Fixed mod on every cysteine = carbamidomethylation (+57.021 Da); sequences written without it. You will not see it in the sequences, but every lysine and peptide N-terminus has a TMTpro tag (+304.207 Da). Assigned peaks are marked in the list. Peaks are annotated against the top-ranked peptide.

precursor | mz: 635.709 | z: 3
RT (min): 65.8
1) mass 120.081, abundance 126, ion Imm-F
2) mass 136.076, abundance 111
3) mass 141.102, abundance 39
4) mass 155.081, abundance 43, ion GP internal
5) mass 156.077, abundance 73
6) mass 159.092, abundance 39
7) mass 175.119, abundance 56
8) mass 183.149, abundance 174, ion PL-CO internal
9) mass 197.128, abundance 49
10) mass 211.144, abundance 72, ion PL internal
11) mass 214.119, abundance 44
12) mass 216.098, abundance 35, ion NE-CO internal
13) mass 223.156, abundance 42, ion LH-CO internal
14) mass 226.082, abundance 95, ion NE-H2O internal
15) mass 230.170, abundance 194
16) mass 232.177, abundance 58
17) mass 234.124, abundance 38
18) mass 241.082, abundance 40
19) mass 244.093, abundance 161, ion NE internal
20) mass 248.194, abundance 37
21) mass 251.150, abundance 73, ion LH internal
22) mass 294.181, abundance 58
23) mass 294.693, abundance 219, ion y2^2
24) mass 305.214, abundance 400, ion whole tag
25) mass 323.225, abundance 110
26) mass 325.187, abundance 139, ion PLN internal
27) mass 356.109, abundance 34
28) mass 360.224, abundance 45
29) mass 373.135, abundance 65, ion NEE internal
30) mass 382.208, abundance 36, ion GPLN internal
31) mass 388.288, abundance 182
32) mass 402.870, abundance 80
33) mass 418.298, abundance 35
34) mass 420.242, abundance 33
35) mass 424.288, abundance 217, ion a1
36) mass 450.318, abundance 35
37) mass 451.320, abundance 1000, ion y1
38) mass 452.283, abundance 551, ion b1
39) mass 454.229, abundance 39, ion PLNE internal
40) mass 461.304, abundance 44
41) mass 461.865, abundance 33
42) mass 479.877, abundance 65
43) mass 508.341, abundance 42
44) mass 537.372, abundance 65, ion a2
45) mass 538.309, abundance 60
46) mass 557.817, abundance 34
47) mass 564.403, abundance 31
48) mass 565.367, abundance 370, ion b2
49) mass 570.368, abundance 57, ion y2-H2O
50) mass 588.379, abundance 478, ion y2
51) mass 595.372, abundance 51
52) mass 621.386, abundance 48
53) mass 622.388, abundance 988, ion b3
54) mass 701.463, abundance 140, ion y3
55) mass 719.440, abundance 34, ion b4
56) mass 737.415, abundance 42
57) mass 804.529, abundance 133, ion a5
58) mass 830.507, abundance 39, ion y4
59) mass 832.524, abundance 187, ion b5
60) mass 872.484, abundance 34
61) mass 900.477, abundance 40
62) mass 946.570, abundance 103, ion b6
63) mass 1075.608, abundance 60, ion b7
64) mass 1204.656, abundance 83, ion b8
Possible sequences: {"FLGPLNEELHK": "secure"}
Modified residues: only the fixed ones
Formula: C76[13C]14H143N17[15N]4O23
Calculated mass: 1904.1017 Da
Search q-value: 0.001
Order not shown by the fragments: none

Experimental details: The sample comes from Rattus norvegicus. Digestion protease: trypsin. Mass spectrometer Orbitrap Fusion, fragmentation HCD.